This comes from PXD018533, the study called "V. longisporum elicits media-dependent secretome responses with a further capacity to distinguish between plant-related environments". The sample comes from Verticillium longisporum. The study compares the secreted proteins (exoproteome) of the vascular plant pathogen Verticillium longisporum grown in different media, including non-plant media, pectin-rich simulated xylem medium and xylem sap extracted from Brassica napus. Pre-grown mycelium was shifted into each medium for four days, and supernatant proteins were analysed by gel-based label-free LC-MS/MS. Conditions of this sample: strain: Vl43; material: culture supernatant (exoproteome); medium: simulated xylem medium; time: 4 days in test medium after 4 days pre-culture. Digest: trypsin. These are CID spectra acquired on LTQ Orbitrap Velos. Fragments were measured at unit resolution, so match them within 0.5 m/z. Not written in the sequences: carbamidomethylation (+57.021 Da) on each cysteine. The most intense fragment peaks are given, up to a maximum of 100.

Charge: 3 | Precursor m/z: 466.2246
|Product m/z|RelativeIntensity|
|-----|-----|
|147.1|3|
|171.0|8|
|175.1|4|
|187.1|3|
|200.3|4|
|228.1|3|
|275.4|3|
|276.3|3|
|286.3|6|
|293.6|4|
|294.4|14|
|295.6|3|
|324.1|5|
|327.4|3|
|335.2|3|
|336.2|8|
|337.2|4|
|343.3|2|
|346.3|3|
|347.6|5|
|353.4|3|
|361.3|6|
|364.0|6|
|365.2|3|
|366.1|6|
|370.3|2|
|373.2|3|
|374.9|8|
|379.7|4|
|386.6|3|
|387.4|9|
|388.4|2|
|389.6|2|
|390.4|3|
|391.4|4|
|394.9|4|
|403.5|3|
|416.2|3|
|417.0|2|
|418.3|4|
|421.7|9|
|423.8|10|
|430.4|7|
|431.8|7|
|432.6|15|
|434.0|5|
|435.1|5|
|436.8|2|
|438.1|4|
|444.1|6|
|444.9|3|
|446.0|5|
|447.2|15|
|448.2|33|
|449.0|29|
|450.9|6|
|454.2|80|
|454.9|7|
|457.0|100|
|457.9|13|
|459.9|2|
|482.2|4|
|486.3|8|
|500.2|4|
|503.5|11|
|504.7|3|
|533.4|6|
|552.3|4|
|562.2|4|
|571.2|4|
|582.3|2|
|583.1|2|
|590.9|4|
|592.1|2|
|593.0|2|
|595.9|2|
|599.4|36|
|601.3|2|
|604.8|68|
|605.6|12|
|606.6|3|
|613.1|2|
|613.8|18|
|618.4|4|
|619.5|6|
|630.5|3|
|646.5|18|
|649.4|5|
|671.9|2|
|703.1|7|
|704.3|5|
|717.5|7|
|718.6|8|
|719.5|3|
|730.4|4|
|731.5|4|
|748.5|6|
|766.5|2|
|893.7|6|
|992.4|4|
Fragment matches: 147.1 (y1 +K), 276.3 (y2 +E), 418.3 (y4 +AA), 533.4 (y5 +D), 748.5 (y8 +GSA), 374.9 (y8^2+), 613.8 (y12^2+), 171.0 (b2 +AV), 387.4 (b4 +SE), 486.3 (b5 +V), 649.4 (b6 +Y), 432.6 (b9^2+ +GSA), 447.2 (y9-H2O^2+), 423.8 (b9-H2O^2+), 604.8 (y12-H2O^2+ or y6), 388.4 (b4 13C)
Top hit: AVSEVYGSADAAEK
Probability correct: 0.99
Mods: none; Precursor error: +0.1 ppm; Explained intensity: 23%; Bonds covered: 8 of 13